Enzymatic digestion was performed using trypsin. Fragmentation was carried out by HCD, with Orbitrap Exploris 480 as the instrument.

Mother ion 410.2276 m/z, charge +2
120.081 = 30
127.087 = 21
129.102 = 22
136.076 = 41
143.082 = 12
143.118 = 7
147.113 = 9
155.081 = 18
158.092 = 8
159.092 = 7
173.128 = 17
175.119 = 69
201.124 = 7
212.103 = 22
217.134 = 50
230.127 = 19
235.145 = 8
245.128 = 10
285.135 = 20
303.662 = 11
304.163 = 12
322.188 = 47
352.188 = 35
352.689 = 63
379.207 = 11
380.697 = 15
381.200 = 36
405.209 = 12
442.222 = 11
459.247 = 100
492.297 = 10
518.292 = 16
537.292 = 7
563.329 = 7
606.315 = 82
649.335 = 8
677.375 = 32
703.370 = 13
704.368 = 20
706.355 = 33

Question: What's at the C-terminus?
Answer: Arginine, written R.

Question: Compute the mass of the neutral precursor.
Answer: 818.441 Da, obtained as 2 × (m/z − 1.00728).

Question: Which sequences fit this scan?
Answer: LGMLTER, 0.90

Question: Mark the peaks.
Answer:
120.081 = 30 [?]
127.087 = 21 [?]
129.102 = 22 [?]
136.076 = 41 [?]
143.082 = 12 [?]
143.118 = 7 [a2]
147.113 = 9 [?]
155.081 = 18 [?]
158.092 = 8 [y1-NH3]
159.092 = 7 [?]
173.128 = 17 [?]
175.119 = 69 [y1]
201.124 = 7 [?]
212.103 = 22 [?]
217.134 = 50 [?]
230.127 = 19 [?]
235.145 = 8 [?]
245.128 = 10 [?]
285.135 = 20 [?]
303.662 = 11 [?]
304.163 = 12 [y2]
322.188 = 47 [?]
352.188 = 35 [?]
352.689 = 63 [?]
379.207 = 11 [?]
380.697 = 15 [?]
381.200 = 36 [?]
405.209 = 12 [y3]
442.222 = 11 [?]
459.247 = 100 [?]
492.297 = 10 [?]
518.292 = 16 [y4]
537.292 = 7 [?]
563.329 = 7 [?]
606.315 = 82 [?]
649.335 = 8 [y5]
677.375 = 32 [?]
703.370 = 13 [?]
704.368 = 20 [?]
706.355 = 33 [y6]